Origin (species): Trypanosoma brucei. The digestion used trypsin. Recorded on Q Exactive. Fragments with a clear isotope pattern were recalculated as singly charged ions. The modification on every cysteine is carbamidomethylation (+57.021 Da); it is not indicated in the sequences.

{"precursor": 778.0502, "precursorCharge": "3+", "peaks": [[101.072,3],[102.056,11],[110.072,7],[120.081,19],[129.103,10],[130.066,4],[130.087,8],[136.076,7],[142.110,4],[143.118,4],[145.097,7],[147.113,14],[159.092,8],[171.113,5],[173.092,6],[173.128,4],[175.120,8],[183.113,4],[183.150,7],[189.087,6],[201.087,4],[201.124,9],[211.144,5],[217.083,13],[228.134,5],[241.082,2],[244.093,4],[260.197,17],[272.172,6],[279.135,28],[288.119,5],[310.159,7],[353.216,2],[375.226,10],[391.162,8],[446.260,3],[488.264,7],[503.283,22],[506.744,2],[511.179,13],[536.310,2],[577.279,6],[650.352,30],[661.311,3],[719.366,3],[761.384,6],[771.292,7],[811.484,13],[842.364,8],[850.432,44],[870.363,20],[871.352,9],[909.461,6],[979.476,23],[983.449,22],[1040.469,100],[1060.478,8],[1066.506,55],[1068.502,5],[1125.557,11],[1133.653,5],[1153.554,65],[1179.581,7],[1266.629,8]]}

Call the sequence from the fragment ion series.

Precursor at m/z 778.0502 and 3+, hence neutral mass 2331.129 Da.

We read the y series from the C-terminus, starting from water plus a proton (19.018):
y1 147.113: +128.095 = K
y2 260.197: +113.084 = L/I
y3 375.226: +115.029 = D
y4 446.260: +71.034 = A
y5 503.283: +57.023 = G
y6 650.352: +147.069 = F
y8 850.432: +200.080 = a gap, perhaps A + E
y9 979.476: +129.044 = E
y10 1066.506: +87.030 = S
y11 1179.581: +113.075 = L/I
What is left from the last y ion to MH+: 1152.56 = a stretch of undetermined residues

b series, reading in from the N-terminus, initial value a proton (1.007):
b 511.179: +510.172 = a stretch of undetermined residues
b 771.292: +260.113 = a gap, perhaps L/I + M(+15.99), or P + Y
b 870.363: +99.071 = V
b 983.449: +113.086 = L/I
b 1040.469: +57.020 = G
b 1153.554: +113.085 = L/I
b 1266.629: +113.075 = L/I

Putting the steps together: <gap 510.172><gap 260.113>VLGLLSE<gap 200.080>FGADLK. This is not a full sequence. I and L are not distinguished.

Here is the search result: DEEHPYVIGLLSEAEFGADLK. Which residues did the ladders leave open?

510.172: DEEH, 510.171 by calculation
260.113: PY, 260.116 by calculation
200.080: AE, 200.080 by calculation
Calculated mass 2331.127 Da; observed 2331.129 Da.

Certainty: 0.99
Peak identities: 147.113 y1; 260.197 y2; 375.226 y3; 446.260 y4; 503.283 y5; 650.352 y6; 850.432 y8; 979.476 y9; 1066.506 y10; 1179.581 y11; 511.179 b4; 771.292 b6; 870.363 b7; 983.449 b8; 1040.469 b9; 1153.554 b10; 577.279 b10 2+; 1266.629 b11; 129.103 y1-H2O; 130.087 y1-NH3; 761.384 y7-H2O; 217.083 a2; 842.364 a7; 1125.557 a10; 143.118 internal IG-CO; 171.113 internal IG; 173.092 internal EA-CO; 173.128 internal LS-CO; 183.113 internal LS-H2O; 201.087 internal EA; 201.124 internal LS; 244.093 internal GAD; 288.119 internal SEA; 391.162 internal FGAD; 102.056 immonium E; 110.072 immonium H; 120.081 immonium F; 136.076 immonium Y